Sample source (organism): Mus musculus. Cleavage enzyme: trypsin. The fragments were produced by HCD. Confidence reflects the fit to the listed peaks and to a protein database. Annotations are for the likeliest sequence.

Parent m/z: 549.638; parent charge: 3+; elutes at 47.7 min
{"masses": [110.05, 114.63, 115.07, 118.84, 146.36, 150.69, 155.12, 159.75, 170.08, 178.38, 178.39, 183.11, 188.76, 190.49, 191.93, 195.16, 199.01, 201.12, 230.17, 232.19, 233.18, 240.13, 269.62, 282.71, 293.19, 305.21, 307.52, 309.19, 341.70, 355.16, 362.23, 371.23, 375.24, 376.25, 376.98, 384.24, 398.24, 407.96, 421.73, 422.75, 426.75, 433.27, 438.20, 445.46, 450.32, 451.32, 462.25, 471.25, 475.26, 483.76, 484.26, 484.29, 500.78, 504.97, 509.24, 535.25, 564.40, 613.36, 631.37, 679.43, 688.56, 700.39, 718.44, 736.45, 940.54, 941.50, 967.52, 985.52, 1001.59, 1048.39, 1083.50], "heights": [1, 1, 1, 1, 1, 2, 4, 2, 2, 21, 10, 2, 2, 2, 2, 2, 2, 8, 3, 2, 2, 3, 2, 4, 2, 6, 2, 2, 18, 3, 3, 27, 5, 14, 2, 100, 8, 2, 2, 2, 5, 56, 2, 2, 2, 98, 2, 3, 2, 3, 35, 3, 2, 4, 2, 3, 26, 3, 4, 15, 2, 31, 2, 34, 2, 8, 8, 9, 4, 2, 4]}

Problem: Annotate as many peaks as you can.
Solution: y1 (451.32), y2 (564.40), y2^2 (282.71), y3 (679.43), y4 (736.45), b1 (376.25), b2 (433.27), b4 (631.37), b8 (1083.50), y4-H2O (718.44), b4-H2O (613.36), b5-H3PO4 (700.39), b8-H3PO4 (985.52), intact tag (305.21)

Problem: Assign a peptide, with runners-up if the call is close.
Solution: [TMTpro]-AGPTS[Phospho]LGDIK[TMTpro]
Match confidence: 95%